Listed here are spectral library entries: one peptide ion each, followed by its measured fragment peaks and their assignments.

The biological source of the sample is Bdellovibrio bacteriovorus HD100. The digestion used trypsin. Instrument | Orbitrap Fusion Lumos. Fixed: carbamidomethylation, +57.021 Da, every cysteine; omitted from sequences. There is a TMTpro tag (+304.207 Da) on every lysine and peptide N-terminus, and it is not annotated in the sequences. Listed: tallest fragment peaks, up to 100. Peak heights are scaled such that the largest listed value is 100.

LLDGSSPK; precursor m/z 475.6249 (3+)
> 877.50/5 = b6
> 859.48/8 = b6-H2O
> 849.50/6 = a6
> 841.48/1
> 831.49/1
> 820.43/1
> 817.43/4
> 794.45/12
> 789.44/66
> 772.46/35 = b5-H2O
> 762.47/10
> 703.43/37 = b4
> 686.41/4
> 685.42/1 = b4-H2O
> 679.41/12
> 651.41/6
> 646.41/39 = b3
> 635.40/6 = y3
> 566.33/16
> 548.37/100 = y2
> 547.37/5
> 531.38/52 = b2
> 530.38/2
> 518.27/2
> 503.39/4 = a2
> 501.25/2
> 461.30/3
> 452.28/3
> 451.32/98 = y1
> 450.32/3
> 418.30/86 = b1
> 417.29/4
> 394.25/2
> 390.30/15 = a1
> 388.29/8
> 363.73/3
> 362.23/4
> 343.71/5
> 337.15/3
> 323.71/5
> 318.21/5 = y3^2+
> 305.21/16 = whole tag
> 274.69/89 = y2^2+
> 274.19/3
> 272.17/5
> 255.14/12
> 242.08/9
> 230.17/6
> 229.12/7 = internal LD
> 226.82/10
> 208.11/4
Est. probability: 99%

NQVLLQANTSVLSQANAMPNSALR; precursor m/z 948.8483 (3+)
> 2341.63/1
> 1845.94/1
> 1773.87/2
> 1741.89/2
> 1735.89/9
> 1660.85/3
> 1586.92/3 = b12 M+1
> 1585.92/2 = b12
> 1558.80/9 = y15
> 1511.74/1
> 1473.84/3
> 1472.78/7
> 1471.76/8 = y14
> 1455.83/5 = b11-H2O M+1
> 1454.83/5 = b11-H2O
> 1448.51/1
> 1446.72/1
> 1374.73/4
> 1372.70/32 = y13
> 1355.70/6
> 1354.68/2 = y13-H2O
> 1338.73/1
> 1286.74/5 = b9
> 1259.61/51 = y12
> 1242.59/7 = y12-NH3
> 1241.60/4 = y12-H2O
> 1225.57/1
> 1224.57/1
> 1185.69/8 = b8
> 1172.58/21 = y11
> 1155.55/7 = y11-NH3
> 1154.58/2
> 1071.65/30 = b7
> 1044.52/45 = y10
> 1029.07/5
> 1027.50/4 = y10-NH3
> 1000.61/49 = b6
> 999.61/2
> 973.49/44 = y9
> 972.61/2 = a6
> 956.46/6 = y9-NH3
> 952.50/2
> 936.52/3
> 889.58/6
> 872.55/71 = b5
> 871.55/3
> 869.43/2
> 859.44/21 = y8
> 844.56/3 = a5
> 788.41/40 = y7
> 759.47/100 = b4
> 758.47/4
> 732.49/7
> 727.91/6
> 719.41/5
> 718.91/5
> 669.38/13
> 657.37/96 = y6
> 646.38/73 = b3
> 643.87/36
> 640.34/12 = y6-NH3
> 634.87/13
> 593.35/5
> 585.29/6
> 560.31/3 = y5
> 547.31/30 = b2
> 536.33/36
> 522.36/2
> 500.81/9
> 483.25/3 = internal PNSAL
> 472.21/7
> 451.32/4
> 449.18/2
> 446.27/4 = y4
> 437.21/2
> 436.78/35
> 427.23/3 = internal LQAN
> 419.26/7 = b1
> 380.24/45
> 370.17/3 = internal PNSA
> 359.24/4 = y3
> 355.23/3 = internal LLQ
> 338.15/5
> 323.70/25
> 314.14/6 = internal QAN
> 313.19/4 = internal LQA
> 288.20/5 = y2
> 287.13/6 = internal ANT
> 285.12/5
> 274.16/3
> 267.11/5
> 242.15/10 = internal LQ
> 226.83/5
> 226.82/16
> 216.10/11 = internal NT
> 200.10/5 = internal QA
> 186.09/3 = internal AN
> 175.12/10 = y1
Est. probability: 99%

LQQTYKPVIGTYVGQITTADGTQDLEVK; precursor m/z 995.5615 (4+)
> 2981.83/5
> 1830.04/3
> 1694.92/1 = y13
> 1680.03/2 = b9
> 1581.83/3 = y12
> 1566.95/3 = b8
> 1564.81/2 = y12-NH3
> 1518.90/3
> 1480.79/3 = y11
> 1406.81/1
> 1394.29/5
> 1379.74/3 = y10
> 1370.83/12 = b6
> 1361.73/2 = y10-H2O
> 1327.76/3 = b19-NH3^2+
> 1308.70/9 = y9
> 1292.25/4
> 1250.23/4 = b17^2+
> 1241.73/4
> 1210.70/4
> 1209.70/3
> 1199.70/11 = b16^2+
> 1193.67/8 = y8
> 1143.66/46 = b15^2+ M+1
> 1143.16/24 = b15^2+
> 1129.17/6
> 1088.15/13
> 1079.63/20
> 1051.12/42 = b13^2+ M+1
> 1050.62/22 = b13^2+
> 1035.60/11 = y6
> 1001.59/32 = b12^2+ M+1
> 1001.08/20 = b12^2+
> 992.08/9 = b12-H2O^2+
> 987.09/9
> 919.55/19 = b11^2+
> 910.55/10 = b11-H2O^2+
> 907.54/21 = y5
> 897.55/4
> 869.03/10 = b10^2+
> 841.02/42 = b9^2+ M+1
> 840.52/35 = b9^2+
> 826.52/4
> 800.47/4
> 792.51/24 = y4
> 783.98/30 = b8^2+
> 775.47/6 = b4
> 770.48/5
> 769.98/4
> 730.41/3
> 685.92/100 = b6^2+
> 685.42/8
> 679.43/44 = y3
> 674.41/5 = b3
> 671.92/4
> 662.06/4
> 661.42/6 = y3-H2O
> 588.84/2
> 588.22/3
> 579.69/2
> 560.68/4
> 550.39/55 = y2
> 546.36/5 = b2
> 517.19/3
> 511.22/2
> 468.28/6
> 451.61/3
> 451.32/86 = y1
> 450.27/3
> 428.18/3
> 421.21/3 = internal GTYV
> 418.30/10 = b1
> 402.16/4 = internal DGTQ
> 388.29/4
> 384.15/5
> 358.16/2 = internal DLE
> 357.18/2 = internal QDL
> 345.14/5 = internal TQD
> 340.15/2 = internal DLE-H2O
> 327.13/3 = internal TQD-H2O
> 310.21/2 = internal PVI
> 305.21/7 = whole tag
> 304.13/2
> 299.17/2 = internal GQI
> 285.16/3 = internal VGQ
> 269.15/2
> 244.09/4 = internal QD
> 243.13/2 = internal LE
> 233.18/6
> 226.83/25
> 226.81/7
> 215.14/2 = internal IT
> 203.10/2 = internal TT
> 186.09/4 = internal GQ
> 185.09/4 = internal TT-H2O
> 136.08/5 = Imm-Y
Est. probability: 99%

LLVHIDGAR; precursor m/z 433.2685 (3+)
> 1156.02/3
> 1088.13/2
> 1041.55/2
> 993.59/5
> 880.50/15 = y8
> 767.42/16 = y7
> 745.42/3
> 669.83/2
> 668.35/43 = y6
> 651.32/5 = y6-NH3
> 630.45/69 = b3
> 629.45/2
> 608.31/2
> 602.45/11 = a3
> 541.27/3
> 531.38/100 = b2
> 531.29/66 = y5
> 530.38/4
> 517.31/2
> 514.26/3 = y5-NH3
> 512.25/2
> 503.39/7 = a2
> 419.26/4
> 418.30/73 = b1
> 418.20/51 = y4
> 415.04/5
> 405.28/20
> 401.18/7 = y4-NH3
> 390.30/14 = a1
> 384.26/9 = b4^2+
> 363.02/7
> 362.24/11
> 361.03/5
> 355.11/6
> 334.68/40 = y6^2+
> 305.21/15 = whole tag
> 303.18/82 = y3
> 286.15/4 = y3-NH3
> 268.14/4
> 258.16/2
> 254.12/2
> 251.15/6 = internal HI
> 229.17/2
> 229.13/2 = y2-NH3
> 226.83/27
> 226.81/3
> 223.15/12 = internal HI-CO
> 175.12/17 = y1
> 110.07/78 = Imm-H
Est. probability: 99%